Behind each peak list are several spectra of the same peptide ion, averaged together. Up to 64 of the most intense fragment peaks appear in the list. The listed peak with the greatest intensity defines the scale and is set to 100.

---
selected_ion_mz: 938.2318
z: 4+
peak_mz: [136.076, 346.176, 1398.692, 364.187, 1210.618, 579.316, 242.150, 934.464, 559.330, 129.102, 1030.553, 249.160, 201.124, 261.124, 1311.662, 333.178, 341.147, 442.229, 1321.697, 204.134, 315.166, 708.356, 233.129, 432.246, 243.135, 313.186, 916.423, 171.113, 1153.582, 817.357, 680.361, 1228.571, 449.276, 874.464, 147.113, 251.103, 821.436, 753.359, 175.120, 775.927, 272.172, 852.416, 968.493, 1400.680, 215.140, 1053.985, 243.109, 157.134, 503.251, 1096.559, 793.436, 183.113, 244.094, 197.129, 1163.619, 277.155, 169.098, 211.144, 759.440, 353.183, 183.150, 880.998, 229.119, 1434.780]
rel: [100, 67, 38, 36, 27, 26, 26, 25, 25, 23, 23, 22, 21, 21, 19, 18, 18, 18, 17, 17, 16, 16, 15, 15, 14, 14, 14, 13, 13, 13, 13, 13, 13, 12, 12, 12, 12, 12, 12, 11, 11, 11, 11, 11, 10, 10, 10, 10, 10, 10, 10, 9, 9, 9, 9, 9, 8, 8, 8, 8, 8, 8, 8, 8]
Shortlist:
* KAAAQTM[+15.9949]RPN[+0.9840]PAFDTEKAIQELGTGEALISFLDAK - 60%
Interpreted peaks: y1+ at 147.113; y3+ at 333.178; y6+ at 680.361; y7+ at 793.436; y11+ at 1163.619; y13+ at 1321.697; y14+ at 1434.780; b8+ at 874.464; y1-H2O+ at 129.102; y2-NH3+ at 201.124; y3-H2O+ at 315.166; b2-NH3+ at 183.113; b6-H2O++ at 277.155

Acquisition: The sample was taken from Escherichia coli. Fragment ions were generated by HCD.